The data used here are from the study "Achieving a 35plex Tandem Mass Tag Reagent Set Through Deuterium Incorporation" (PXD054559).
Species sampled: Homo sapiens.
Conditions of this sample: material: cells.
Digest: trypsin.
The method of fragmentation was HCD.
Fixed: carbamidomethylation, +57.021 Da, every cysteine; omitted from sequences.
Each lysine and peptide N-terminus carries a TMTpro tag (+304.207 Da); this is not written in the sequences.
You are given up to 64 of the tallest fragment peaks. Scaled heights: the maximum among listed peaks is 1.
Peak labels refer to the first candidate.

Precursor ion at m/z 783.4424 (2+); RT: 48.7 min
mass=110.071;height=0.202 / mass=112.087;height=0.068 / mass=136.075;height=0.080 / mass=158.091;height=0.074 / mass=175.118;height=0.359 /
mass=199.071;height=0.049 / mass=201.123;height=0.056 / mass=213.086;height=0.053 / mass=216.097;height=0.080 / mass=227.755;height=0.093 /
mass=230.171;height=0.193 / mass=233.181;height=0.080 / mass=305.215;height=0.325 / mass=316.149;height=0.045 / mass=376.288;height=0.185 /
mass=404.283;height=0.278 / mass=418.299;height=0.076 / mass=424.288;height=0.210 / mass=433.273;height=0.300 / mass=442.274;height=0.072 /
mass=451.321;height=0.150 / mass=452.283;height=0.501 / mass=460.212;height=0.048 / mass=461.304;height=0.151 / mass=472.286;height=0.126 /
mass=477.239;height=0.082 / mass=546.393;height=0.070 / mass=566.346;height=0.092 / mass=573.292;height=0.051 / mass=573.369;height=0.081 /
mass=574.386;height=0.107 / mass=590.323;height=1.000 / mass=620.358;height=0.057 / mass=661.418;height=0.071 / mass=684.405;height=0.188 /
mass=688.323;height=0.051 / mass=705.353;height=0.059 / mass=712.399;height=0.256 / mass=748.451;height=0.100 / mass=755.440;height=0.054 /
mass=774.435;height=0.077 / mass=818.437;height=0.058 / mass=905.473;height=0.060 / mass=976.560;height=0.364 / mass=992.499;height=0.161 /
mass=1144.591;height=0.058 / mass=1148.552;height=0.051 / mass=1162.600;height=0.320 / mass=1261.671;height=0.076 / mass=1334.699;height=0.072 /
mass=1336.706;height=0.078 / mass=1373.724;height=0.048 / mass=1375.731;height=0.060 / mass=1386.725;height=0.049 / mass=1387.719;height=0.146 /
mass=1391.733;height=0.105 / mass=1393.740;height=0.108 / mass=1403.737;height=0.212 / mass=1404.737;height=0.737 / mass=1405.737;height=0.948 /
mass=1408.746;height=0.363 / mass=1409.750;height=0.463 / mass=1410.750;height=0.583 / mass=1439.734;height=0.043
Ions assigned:
175.118	y1 +R
477.239	y4 +SQS
590.323	y5 +I
705.353	y6 +D
818.437	y7 +I
905.473	y8 +S
992.499	y9 +S
1162.600	y11 +GI
404.283	b1 +V
461.304	b2 +G
574.386	b3 +I
661.418	b4 +S
748.451	b5 +S
976.560	b7 +ID
158.091	y1-NH3
460.212	y4-NH3
573.292	y5-NH3
688.323	y6-NH3
1144.591	y11-H2O
376.288	a1
546.393	a3
774.435	precursor-H2O++
316.149	internal-SID
112.087	imm(R-NH3)
305.215	tag ion
Proposed sequence: VGISSIDISQSR - confident
Mods: only the fixed ones; Chemical formula: C60[13C]7H117N17[15N]2O23; Bonds covered: 9 of 11; Protein: Proline-rich protein 11 (PRR11, Q96HE9); Position in protein: 44-55; Order not fixed by the main ion series: S9-S11